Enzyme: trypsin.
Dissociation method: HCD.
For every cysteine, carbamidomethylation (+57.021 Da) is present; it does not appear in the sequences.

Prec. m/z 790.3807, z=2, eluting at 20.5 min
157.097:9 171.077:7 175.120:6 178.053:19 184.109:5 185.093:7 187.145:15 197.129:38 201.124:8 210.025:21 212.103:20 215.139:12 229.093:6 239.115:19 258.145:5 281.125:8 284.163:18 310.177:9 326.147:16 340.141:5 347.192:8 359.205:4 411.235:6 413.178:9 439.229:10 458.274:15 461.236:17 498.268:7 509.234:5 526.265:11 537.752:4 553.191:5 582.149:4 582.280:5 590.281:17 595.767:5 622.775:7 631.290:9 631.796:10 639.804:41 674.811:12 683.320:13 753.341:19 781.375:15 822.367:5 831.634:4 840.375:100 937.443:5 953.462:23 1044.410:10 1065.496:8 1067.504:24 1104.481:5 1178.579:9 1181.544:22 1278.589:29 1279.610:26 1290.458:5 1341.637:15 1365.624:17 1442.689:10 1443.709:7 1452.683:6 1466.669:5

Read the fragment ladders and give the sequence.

The precursor ion at m/z 790.3807 carries charge 2+, so its neutral mass is 1578.747 Da.

y series, read from the C-terminus, beginning at water plus a proton (19.018):
y ion 347.192: +328.174 = residues not identified by this step
y ion 461.236: +114.044 = N
y ion 590.281: +129.045 = E
y ion 753.341: +163.060 = Y
y ion 840.375: +87.034 = S
y ion 953.462: +113.087 = L/I
y ion 1067.504: +114.042 = N
y ion 1181.544: +114.040 = N
y ion 1278.589: +97.045 = P
y ion 1365.624: +87.035 = S
y ion 1466.669: +101.045 = T
Intact peptide (MH+) less the final y ion: 113.09 = L/I

Partial sequence: LTSPNNLSYEN[328.174]. L stands for leucine or isoleucine, which have the same mass.

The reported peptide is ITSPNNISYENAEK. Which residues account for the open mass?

Gap 328.174 -> AEK (328.175)
Total: 1578.753 Da calculated, 1578.747 Da from the precursor.

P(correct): 90%
Explained peaks: int(SP-CO) at 157.097 | int(PN-CO) at 184.109 | int(SP) at 185.093 | a2 at 187.145 | b2-H2O at 197.129 | int(IS) at 201.124 | int(PN) at 212.103 | b2 at 215.139 | int(NN) at 229.093 | y2-H2O at 258.145 | b3-H2O at 284.163 | int(PNN) at 326.147 | y3 at 347.192 | int(SPNN) at 413.178 | int(PNNI) at 439.229 | y4 at 461.236 | int(PNNIS) at 526.265 | y5 at 590.281 | y11-NH3(2+) at 631.290 | y11-NH3(2+) 13C at 631.796 | y11(2+) at 639.804 | y12-NH3(2+) at 674.811 | y12(2+) at 683.320 | y6 at 753.341 | prec-H2O(2+) at 781.375 | y7-H2O at 822.367 | y7 at 840.375 | y8 at 953.462 | y9 at 1067.504 | y10 at 1181.544 | y11 at 1278.589 | y12 at 1365.624 | y13 at 1466.669